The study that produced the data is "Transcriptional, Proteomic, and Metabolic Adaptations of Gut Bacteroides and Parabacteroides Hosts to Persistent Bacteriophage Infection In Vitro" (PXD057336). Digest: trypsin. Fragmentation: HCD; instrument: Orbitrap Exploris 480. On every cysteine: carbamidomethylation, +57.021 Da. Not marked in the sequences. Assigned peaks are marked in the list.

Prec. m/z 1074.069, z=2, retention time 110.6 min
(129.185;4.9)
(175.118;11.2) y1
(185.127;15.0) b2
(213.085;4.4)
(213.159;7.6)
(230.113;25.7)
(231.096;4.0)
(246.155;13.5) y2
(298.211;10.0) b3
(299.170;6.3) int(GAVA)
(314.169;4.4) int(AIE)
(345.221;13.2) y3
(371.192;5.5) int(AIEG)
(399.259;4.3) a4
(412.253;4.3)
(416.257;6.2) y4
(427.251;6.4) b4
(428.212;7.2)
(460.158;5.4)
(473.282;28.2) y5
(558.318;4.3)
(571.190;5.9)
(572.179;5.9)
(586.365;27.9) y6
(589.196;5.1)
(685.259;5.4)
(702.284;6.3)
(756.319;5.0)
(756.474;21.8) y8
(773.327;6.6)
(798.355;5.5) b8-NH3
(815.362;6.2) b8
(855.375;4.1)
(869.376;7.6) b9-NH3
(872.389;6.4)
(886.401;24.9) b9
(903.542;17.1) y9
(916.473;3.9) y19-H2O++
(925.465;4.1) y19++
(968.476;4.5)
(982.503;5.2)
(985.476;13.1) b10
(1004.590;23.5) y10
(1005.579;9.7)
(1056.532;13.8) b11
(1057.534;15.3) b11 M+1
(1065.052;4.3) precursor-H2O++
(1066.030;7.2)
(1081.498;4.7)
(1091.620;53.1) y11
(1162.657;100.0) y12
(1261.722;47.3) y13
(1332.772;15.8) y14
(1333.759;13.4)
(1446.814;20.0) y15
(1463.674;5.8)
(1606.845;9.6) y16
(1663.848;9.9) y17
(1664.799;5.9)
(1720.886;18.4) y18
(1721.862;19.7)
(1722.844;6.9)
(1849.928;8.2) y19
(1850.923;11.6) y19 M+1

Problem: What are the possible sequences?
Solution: LAIEGGCNAVASTFGILGAVAR
Confidence in the match: 99%

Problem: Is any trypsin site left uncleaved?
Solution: There are none.

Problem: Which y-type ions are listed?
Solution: y1, y2, y3, y4, y5, y6, y8, y9, y10, y11, y12, y13, y14, y15, y16, y17, y18 and y19.